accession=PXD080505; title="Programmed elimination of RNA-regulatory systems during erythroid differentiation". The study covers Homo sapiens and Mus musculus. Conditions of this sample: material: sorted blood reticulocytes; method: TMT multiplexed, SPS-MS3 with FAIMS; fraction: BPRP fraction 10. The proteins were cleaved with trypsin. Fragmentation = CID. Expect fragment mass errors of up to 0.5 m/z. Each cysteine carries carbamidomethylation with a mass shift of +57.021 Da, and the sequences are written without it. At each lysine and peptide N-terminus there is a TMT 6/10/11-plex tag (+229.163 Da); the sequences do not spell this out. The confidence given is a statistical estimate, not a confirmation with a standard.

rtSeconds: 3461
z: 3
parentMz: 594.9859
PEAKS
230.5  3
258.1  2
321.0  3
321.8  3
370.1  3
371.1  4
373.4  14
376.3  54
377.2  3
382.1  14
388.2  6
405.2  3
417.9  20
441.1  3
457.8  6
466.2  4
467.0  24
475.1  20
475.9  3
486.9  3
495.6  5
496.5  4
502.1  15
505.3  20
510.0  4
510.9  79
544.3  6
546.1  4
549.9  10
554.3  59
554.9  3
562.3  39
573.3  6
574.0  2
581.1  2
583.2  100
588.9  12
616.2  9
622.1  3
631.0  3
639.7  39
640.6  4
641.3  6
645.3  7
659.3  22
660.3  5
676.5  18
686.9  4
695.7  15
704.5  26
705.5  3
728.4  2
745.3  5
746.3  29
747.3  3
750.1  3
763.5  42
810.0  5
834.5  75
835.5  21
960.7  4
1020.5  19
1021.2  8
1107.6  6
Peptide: DGTLFAWSNGEK [confident]
Modified residues: only the fixed ones; Calculated mass: 1781.9354 Da; Share of listed intensity explained: 66%; Bond coverage: 6 of 11; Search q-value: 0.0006; Protein: Eukaryotic translation initiation factor 2A (Eif2a, Q8BJW6); Measured neutral mass: 1781.936 Da; Residues whose order the peaks leave open: D1-L4, F5-A6, W7-S8
Fragment ions: y1 at 376.3; y1 iso1 at 377.2; y5++ or b5++ at 382.1; b6++ at 417.9; y6++ or a3 at 475.1; y2 at 505.3; y7++ or b7++ at 510.9; y3-H2O at 544.3; b8++ at 554.3; y3 at 562.3; b4 at 616.2; b10++ at 639.7; y4-NH3 at 659.3; y4-NH3 iso1 at 660.3; y4 at 676.5; b11++ at 704.5; y5-NH3 or b5-NH3 at 746.3; y5 or b5 at 763.5; b6 at 834.5; b6 iso1 at 835.5; y7 or b7 at 1020.5; b8 at 1107.6